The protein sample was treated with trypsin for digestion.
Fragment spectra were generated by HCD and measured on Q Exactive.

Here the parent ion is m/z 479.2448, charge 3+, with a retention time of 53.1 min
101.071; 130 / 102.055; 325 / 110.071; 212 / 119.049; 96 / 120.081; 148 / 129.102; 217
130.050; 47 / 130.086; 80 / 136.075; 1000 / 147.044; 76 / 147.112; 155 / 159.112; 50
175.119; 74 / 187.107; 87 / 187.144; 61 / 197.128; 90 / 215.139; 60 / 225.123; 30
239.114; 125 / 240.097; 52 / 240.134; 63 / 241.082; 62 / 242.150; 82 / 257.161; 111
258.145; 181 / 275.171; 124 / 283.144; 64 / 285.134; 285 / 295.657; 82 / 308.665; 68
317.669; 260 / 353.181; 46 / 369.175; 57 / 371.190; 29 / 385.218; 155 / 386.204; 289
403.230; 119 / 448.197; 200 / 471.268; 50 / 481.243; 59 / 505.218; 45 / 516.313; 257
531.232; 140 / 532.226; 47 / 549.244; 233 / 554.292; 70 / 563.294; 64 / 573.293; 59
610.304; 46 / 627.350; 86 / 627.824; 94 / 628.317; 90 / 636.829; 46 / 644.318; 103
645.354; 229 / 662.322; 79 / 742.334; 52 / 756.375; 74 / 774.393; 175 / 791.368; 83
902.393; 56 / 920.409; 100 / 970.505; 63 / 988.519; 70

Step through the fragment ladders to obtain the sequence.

Precursor neutral mass is 1434.713 Da (m/z 479.2448, charge state 3+).

y ladder, starting at 19.018 for water plus a proton, read from the C-terminus:
y1 147.112: +128.094 = K
y2 275.171: +128.059 = Q
y3 403.230: +128.059 = Q
y4 516.313: +113.083 = L/I
y5 645.354: +129.041 = E
y6 774.393: +129.039 = E
y8 988.519: +214.126 = a gap that may be L/I + T (this step gives no order)
From: last y ion; to: whole peptide (MH+); difference: 447.20 = a stretch that the mass alone does not identify

For the b series, read from the N-terminus and start from a proton (1.007):
b? 448.197: +447.190 = a stretch that the mass alone does not identify
b? 549.244: +101.047 = T
b? 662.322: +113.078 = L/I
b? 791.368: +129.046 = E
b? 920.409: +129.041 = E

Result: {447.190}TLEELQQK, incomplete where a mass is shown. Read L as L or I.

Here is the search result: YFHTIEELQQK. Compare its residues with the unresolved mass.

YFH weighs 447.191, for the gap of 447.190.
Calculated mass 1434.714 Da; observed 1434.713 Da.

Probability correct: 0.99
Matched peaks:
101.071: immonium Q
102.055: immonium E
110.071: immonium H
120.081: immonium F
129.102: y1-H2O
130.086: y1-NH3
136.075: immonium Y
147.112: y1
187.144: internal TI-CO
197.128: internal TI-H2O
215.139: internal TI
239.114: internal HT
242.150: internal LQ
257.161: y2-H2O
258.145: y2-NH3
275.171: y2
283.144: a2
285.134: internal FH
353.181: internal ELQ-H2O
371.190: internal ELQ
385.218: y3-H2O
386.204: y3-NH3
403.230: y3
448.197: b3
516.313: y4
531.232: b4-H2O
549.244: b4
554.292: y9-H2O(2+)
563.294: y9(2+)
627.350: y5-H2O
627.824: y10-H2O(2+)
628.317: y10-NH3(2+)
636.829: y10(2+)
644.318: b5-H2O
645.354: y5
662.322: b5
756.375: y6-H2O
774.393: y6
791.368: b6
902.393: b7-H2O
920.409: b7
970.505: y8-H2O
988.519: y8